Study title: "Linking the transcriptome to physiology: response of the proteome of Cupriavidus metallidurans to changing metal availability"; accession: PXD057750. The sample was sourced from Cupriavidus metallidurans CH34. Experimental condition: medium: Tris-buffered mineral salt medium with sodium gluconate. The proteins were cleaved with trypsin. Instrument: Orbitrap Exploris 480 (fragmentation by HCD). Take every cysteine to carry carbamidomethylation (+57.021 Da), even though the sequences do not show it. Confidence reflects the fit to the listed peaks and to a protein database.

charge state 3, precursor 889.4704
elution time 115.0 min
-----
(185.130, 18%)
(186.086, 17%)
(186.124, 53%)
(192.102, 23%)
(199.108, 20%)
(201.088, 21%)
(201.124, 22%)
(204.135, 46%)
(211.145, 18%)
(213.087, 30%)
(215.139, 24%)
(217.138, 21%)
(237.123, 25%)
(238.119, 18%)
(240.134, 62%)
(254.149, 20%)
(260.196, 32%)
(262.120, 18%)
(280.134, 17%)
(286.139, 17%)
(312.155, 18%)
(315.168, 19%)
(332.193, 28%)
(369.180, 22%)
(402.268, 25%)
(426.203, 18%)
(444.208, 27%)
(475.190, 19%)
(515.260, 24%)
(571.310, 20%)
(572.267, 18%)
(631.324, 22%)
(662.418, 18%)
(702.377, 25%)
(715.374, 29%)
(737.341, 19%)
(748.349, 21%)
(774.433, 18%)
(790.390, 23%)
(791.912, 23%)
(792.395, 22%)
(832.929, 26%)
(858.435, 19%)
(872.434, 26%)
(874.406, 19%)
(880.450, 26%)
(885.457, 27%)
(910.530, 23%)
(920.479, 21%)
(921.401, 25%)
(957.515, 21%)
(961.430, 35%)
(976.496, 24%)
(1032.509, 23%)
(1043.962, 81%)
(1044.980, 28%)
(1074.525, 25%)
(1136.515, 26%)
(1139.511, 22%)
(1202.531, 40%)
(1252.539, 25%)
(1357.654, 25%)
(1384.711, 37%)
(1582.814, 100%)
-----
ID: not identified